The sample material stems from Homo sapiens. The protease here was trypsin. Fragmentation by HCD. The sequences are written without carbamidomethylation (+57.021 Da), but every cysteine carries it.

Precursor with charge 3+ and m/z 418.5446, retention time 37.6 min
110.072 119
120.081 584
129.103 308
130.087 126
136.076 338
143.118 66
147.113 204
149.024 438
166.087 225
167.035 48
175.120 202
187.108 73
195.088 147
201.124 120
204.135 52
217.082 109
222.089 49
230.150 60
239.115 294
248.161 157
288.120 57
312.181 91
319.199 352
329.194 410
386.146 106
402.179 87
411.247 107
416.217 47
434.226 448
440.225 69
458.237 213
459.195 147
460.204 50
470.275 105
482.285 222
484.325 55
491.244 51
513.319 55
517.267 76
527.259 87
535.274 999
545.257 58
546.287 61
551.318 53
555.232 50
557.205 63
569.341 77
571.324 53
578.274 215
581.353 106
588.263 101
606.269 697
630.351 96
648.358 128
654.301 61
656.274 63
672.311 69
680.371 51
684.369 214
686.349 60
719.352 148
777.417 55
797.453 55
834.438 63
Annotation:
535.274	y5
606.269	b5
120.081	immonium F
434.226	y4
319.199	y3
136.076	immonium Y
129.103	y1-H2O
239.115	b2
578.274	a5
147.113	y1
248.161	y2
719.352	b6
648.358	y6
130.087	y1-NH3
110.072	immonium H
217.082	internal TD
588.263	b5-H2O
630.351	y6-H2O
402.179	b3
517.267	y5-H2O
834.438	y8-H2O
230.150	y2-H2O
545.257	b10-H2O++
288.120	internal TDA
777.417	y7-H2O
416.217	y4-H2O
Best hit: THYGFLTDATK (prob. 99%)
Mods: none | Elemental formula: C57H84N14O18 | Calculated monoisotopic mass: 1252.6088 Da | Precursor mass error: +2.5 ppm | Matched intensity: 58% | Cleavages seen: 8 of 10 | Protein: FRAS1-related extracellular matrix protein 2 (FREM2, Q5SZK8) | Neutral mass: 1252.612 Da | Order taken from the database: T1-H2, G4-F5